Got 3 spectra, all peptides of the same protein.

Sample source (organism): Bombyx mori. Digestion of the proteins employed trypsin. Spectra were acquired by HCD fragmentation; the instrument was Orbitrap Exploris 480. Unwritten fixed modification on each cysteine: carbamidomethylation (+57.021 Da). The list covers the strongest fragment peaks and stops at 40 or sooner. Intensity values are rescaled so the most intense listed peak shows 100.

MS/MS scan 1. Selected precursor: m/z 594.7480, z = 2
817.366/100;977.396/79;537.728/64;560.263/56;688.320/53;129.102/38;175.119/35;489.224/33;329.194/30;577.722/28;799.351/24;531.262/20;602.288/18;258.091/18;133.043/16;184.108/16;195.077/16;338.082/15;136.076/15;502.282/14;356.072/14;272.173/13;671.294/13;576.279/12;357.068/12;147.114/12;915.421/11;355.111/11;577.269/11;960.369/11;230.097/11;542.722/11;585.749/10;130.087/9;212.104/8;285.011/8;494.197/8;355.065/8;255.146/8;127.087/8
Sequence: NPCEQACGPR [99%]
Interpreted peaks:
133.04 → imm. C(cam)
175.12 → y1
184.11 → a2
195.08 → b2-17
212.10 → b2
230.10 → PC-28 internal
255.15 → y2-17
258.09 → PC internal
272.17 → y2
329.19 → y3
355.11 → b3-17
489.22 → y4
537.73 → y9^2+
560.26 → y5
585.75 → prec-18^2+
671.29 → y6-17
688.32 → y6
799.35 → y7-18
817.37 → y7
960.37 → y8-17
977.40 → y8

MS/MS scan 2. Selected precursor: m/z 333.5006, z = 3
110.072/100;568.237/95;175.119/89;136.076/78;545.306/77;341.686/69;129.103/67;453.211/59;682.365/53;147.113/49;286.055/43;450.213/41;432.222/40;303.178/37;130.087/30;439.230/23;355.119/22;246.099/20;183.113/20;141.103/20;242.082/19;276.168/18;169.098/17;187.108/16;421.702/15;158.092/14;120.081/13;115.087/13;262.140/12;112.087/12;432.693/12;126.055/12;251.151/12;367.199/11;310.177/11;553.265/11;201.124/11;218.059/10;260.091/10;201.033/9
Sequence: VGCHLEQR [99%]
Interpreted peaks:
110.07 → imm. H
112.09 → imm. R-17
129.10 → a2
158.09 → y1-17
175.12 → y1
218.06 → GC internal
251.15 → HL internal
303.18 → y2
341.69 → y5^2+
355.12 → GCH internal
421.70 → y6^2+
432.22 → y3
450.21 → y7^2+
545.31 → y4
682.37 → y5

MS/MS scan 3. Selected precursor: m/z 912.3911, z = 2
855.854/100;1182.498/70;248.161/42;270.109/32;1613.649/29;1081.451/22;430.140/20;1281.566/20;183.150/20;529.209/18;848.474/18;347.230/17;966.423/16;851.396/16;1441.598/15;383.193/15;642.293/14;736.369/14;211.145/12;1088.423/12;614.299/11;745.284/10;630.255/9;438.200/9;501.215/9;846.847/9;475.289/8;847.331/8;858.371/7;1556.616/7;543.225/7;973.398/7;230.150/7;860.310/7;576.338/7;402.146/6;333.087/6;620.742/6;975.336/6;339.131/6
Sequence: LPGDCVTDDDCTQVTK [99%]
Interpreted peaks:
183.15 → a2
211.15 → b2
230.15 → y2-18
248.16 → y2
270.11 → PGD internal
333.09 → GDC internal
347.23 → y3
383.19 → b4
430.14 → PGDC internal
475.29 → y4
529.21 → PGDCV internal
543.23 → b5
576.34 → y5
614.30 → a6
630.26 → PGDCVT internal
642.29 → b6
736.37 → y6
846.85 → y15-18^2+
851.40 → y7
855.85 → y15^2+
858.37 → b8
966.42 → y8
973.40 → b9
1081.45 → y9
1088.42 → b10
1182.50 → y10
1281.57 → y11
1441.60 → y12
1556.62 → y13
1613.65 → y14

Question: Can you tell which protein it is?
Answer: Dumpy (692894, A0A8R2QU45).